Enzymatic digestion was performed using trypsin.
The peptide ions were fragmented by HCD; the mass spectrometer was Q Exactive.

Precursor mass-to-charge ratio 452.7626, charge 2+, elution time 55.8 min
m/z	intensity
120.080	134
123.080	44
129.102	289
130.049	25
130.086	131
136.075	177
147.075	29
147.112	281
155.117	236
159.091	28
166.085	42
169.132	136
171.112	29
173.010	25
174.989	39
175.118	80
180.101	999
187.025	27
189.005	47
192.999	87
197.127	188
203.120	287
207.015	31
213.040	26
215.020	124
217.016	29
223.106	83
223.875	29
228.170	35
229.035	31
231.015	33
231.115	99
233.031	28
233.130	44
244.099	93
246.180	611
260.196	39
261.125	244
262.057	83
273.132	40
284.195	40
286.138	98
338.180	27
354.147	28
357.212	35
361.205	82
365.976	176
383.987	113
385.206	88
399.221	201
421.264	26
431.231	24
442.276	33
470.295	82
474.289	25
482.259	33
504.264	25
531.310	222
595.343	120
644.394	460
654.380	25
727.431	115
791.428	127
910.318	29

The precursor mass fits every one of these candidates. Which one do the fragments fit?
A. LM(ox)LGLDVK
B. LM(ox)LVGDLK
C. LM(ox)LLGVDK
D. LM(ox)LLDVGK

Best fit: A
Series b and y, matched ions: 9 for A, 6 for B, 6 for C and 5 for D.

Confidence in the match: 99%
Annotation: 129.102 (y1-H2O) | 130.086 (y1-NH3) | 147.112 (y1) | 197.127 (b2-CH4SO) | 228.170 (y2-H2O) | 233.130 (a2) | 246.180 (y2) | 261.125 (b2) | 284.195 (int(LGL)) | 286.138 (int(GLD)) | 361.205 (y3) | 385.206 (int(GLDV)) | 399.221 (int(LGLD)) | 431.231 (b4) | 474.289 (y4) | 531.310 (y5) | 595.343 (b6-CH4SO) | 644.394 (y6) | 727.431 (y7-CH4SO) | 791.428 (y7)